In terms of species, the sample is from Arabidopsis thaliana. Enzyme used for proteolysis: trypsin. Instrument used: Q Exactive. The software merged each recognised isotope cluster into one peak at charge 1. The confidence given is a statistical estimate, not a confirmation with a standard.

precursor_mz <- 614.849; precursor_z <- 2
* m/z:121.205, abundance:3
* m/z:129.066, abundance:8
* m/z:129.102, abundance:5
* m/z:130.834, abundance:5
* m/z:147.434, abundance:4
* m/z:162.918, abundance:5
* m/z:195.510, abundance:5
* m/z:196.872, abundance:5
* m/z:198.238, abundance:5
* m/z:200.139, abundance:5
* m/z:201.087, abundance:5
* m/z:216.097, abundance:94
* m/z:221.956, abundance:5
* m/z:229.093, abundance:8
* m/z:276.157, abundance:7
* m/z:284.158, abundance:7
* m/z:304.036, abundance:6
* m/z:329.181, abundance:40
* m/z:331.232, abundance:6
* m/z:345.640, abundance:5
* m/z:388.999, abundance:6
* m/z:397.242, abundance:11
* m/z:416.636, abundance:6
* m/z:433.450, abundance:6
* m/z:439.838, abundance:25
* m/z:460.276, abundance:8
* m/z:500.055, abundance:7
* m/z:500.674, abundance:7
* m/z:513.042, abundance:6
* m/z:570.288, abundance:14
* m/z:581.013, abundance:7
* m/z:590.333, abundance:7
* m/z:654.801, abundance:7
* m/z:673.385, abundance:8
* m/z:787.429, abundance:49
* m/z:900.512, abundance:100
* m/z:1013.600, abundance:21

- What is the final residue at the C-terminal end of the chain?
  That is lysine (K).

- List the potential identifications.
  TNIINNVEIAK
Posterior probability: 0.99

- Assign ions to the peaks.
  - 129.102: y1-18
- 200.139: y2-18
- 216.097: b2
- 229.093: internal NN
- 329.181: b3
- 331.232: y3
- 460.276: y4
- 673.385: y6
- 787.429: y7
- 900.512: y8
- 1013.600: y9

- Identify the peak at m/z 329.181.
  The annotation at m/z 329.181 is b3, which stands for the first 3 residues (TNI), charge 1+.

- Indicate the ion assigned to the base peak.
  The peak at m/z 900.512 is y8: the last 8 residues (INNVEIAK), charge 1+.

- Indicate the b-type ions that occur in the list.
  b2 and b3.